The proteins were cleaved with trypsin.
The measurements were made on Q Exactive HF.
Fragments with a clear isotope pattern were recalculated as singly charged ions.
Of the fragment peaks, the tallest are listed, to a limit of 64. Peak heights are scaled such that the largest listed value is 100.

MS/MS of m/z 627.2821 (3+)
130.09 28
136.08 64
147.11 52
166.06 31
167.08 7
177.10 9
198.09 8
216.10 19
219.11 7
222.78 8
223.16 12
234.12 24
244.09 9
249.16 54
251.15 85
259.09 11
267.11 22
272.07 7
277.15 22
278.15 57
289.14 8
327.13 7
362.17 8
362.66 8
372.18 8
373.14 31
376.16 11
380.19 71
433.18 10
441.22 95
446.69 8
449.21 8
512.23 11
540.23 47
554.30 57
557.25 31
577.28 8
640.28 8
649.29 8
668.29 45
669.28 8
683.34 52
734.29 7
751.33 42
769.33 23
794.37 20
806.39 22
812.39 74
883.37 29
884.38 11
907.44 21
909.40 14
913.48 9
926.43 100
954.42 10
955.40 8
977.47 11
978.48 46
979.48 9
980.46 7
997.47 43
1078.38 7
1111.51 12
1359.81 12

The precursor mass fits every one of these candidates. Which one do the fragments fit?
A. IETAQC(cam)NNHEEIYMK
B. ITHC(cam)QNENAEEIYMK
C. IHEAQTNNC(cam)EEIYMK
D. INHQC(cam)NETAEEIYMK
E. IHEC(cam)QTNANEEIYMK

E, sequence IHEC(cam)QTNANEEIYMK.

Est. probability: 99%
Assignments:
926.43 y_7
441.22 y_3
251.15 b_2
812.39 y_6
380.19 b_3
136.08 imm. Y
554.30 y_4
278.15 y_2
249.16 int(IY-CO)
147.11 y_1
683.34 y_5
540.23 b_4
668.29 b_5
997.47 y_8
751.33 b_6-H2O
373.14 int(NEE)
883.37 b_7
130.09 y_1-NH3
769.33 b_6
277.15 int(IY)
794.37 y_6-H2O
216.10 int(TN)
909.40 y_7-NH3
223.16 a_2
1111.51 y_9
512.23 a_4
259.09 int(EE)
376.16 b_6-H2O^2+
954.42 b_8
433.18 b_7-H2O^2+
244.09 int(NE)
640.28 a_5
372.18 int(EEI)
198.09 int(TN-H2O)